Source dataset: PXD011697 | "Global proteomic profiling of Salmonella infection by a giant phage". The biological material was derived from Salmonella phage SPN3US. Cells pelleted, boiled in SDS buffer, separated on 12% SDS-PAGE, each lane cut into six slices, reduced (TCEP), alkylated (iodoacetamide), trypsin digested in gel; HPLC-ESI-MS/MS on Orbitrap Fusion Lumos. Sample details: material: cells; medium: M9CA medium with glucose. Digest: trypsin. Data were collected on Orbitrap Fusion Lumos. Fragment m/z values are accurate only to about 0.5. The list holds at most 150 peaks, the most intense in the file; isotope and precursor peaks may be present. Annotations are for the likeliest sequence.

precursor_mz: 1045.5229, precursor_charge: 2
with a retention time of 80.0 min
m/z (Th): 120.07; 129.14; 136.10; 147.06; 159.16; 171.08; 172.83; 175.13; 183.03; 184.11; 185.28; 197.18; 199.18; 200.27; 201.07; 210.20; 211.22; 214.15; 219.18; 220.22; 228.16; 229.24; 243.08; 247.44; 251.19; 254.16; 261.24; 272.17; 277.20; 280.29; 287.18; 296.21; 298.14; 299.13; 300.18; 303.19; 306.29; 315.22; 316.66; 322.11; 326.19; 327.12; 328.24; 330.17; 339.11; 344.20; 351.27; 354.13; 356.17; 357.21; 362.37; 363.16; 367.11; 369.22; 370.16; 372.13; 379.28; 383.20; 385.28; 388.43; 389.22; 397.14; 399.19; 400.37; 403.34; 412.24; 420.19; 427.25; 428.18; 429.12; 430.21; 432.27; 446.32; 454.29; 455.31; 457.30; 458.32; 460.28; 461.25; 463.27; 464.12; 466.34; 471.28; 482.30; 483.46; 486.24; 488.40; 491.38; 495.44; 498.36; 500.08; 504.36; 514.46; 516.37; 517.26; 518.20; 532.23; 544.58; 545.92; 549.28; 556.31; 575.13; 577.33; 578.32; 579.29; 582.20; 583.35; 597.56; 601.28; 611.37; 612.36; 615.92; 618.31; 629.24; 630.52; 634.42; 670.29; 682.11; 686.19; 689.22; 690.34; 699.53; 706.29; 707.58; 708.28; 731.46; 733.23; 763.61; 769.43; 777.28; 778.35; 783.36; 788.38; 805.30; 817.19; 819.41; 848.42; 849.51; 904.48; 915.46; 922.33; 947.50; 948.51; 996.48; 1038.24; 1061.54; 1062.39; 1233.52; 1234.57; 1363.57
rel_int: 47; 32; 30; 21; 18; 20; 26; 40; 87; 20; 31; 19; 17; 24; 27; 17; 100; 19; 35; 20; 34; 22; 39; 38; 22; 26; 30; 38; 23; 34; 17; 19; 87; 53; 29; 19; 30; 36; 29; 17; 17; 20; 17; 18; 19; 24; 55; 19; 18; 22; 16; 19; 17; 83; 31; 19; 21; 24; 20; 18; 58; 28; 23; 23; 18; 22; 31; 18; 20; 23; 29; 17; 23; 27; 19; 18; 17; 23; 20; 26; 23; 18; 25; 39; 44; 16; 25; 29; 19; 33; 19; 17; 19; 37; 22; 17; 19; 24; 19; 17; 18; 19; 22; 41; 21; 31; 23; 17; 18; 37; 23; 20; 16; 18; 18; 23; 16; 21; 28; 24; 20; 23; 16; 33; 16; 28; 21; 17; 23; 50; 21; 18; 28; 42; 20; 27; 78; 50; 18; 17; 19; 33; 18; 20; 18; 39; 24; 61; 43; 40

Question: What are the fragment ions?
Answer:
175.13: y1 +R
306.29: y2 +M
420.19: y3 +N
491.38: y4 +A
578.32: y5 +S
706.29: y6 +Q
777.28: y7 +A
848.42: y8 +A
947.50: y9 +V
1061.54: y10 +N
1233.52: y12 +GD
344.20: b3 +FVP
457.30: b4 +L
326.19: b3-18
219.18: a2
516.37: a5
778.35: y7 M+1
849.51: y8 M+1
948.51: y9 M+1
1062.39: y10 M+1
1234.57: y12 M+1

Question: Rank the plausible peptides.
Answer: FVPLSALEGDNVAAQSANMR
Reliability: 0.99
Other candidates: nothing close

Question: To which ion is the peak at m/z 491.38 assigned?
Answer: The peak at m/z 491.38 is y4: the last 4 residues (ANMR), charge 1+.

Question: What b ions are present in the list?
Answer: b3 and b4.

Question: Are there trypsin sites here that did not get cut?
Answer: Zero.